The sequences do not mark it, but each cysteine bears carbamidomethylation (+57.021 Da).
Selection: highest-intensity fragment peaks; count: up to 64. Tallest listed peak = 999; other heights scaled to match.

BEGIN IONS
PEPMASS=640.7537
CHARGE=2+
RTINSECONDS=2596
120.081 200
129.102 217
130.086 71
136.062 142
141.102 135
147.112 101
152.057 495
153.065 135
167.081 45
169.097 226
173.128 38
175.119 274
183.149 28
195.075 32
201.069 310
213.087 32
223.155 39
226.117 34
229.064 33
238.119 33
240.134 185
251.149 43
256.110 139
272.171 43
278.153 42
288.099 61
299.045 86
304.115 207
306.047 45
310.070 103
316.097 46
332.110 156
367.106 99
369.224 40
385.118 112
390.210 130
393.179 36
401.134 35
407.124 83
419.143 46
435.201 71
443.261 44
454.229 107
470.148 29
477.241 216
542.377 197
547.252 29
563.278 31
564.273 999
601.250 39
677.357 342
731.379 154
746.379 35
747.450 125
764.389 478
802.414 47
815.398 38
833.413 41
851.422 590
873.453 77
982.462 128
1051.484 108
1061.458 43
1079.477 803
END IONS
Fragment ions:
- y1, 175.119
- y4, 390.210
- y5, 477.241
- y6, 564.273
- y7, 677.357
- y8, 764.389
- y9, 851.422
- y10, 982.462
- b2, 299.045
- y6-17, 547.252
- y8-18, 746.379
- y9-18, 833.413
- y11-98, 1051.484
- b2-98, 201.069
- b3-98, 332.110
- b4-98, 419.143
Top candidate: MS[Phospho]MSSISSGSAR
P(correct): 99%
Mods: phosphorylation on S2; Elemental formula: C45H82N15O22PS2; Explained intensity: 43%; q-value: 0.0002; Protein match: Serine/threonine-protein kinase 32C (Stk32c, Q8QZV4); Protein's organism: Mus musculus; Stretches of unproven order: M1-S2, G9-A11

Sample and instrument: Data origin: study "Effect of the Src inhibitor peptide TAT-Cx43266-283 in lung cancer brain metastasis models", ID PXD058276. The sample material stems from Mus musculus. The sample: extract: phosphopeptides (titanium dioxide enrichment). Digested with trypsin. Instrument = Q Exactive.